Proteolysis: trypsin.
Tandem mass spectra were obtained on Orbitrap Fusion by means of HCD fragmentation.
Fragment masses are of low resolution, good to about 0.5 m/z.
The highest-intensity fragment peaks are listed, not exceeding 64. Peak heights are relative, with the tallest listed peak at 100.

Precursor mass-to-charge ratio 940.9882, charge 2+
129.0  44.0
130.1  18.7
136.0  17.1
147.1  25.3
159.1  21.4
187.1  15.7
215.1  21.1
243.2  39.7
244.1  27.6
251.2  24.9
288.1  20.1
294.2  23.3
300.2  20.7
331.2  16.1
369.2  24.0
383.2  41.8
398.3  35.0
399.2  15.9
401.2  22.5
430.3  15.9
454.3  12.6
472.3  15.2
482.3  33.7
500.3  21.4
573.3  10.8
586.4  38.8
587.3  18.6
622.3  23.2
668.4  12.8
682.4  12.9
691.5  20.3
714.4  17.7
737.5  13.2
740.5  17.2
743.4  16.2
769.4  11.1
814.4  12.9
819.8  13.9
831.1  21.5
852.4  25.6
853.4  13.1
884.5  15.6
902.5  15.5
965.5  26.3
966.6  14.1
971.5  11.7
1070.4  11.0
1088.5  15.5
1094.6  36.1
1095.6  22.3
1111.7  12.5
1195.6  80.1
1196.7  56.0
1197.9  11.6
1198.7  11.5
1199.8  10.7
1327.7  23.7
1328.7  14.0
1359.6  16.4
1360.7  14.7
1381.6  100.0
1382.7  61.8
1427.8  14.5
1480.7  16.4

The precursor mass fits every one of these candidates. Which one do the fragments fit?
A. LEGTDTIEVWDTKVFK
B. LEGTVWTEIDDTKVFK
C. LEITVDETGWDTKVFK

LEGTVWTEIDDTKVFK, option B.

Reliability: near certain, 99%
Peak identities: 129.0 = y1-H2O+ | 147.1 = y1+ | 159.1 = W immonium | 215.1 = a2+ | 243.2 = b2+ | 294.2 = y2+ | 300.2 = b3+ | 383.2 = b4-H2O+ | 401.2 = b4+ | 472.3 = a5+ | 482.3 = b5-H2O+ | 500.3 = b5+ | 622.3 = y5+ | 691.5 = y11++ | 737.5 = y6+ | 769.4 = b7-H2O+ | 852.4 = y7+ | 853.4 = y7+ isotope | 884.5 = y15++ | 965.5 = y8+ | 966.6 = y8+ isotope | 1094.6 = y9+ | 1095.6 = y9+ isotope | 1195.6 = y10+ | 1196.7 = y10+ isotope | 1381.6 = y11+ | 1382.7 = y11+ isotope | 1480.7 = y12+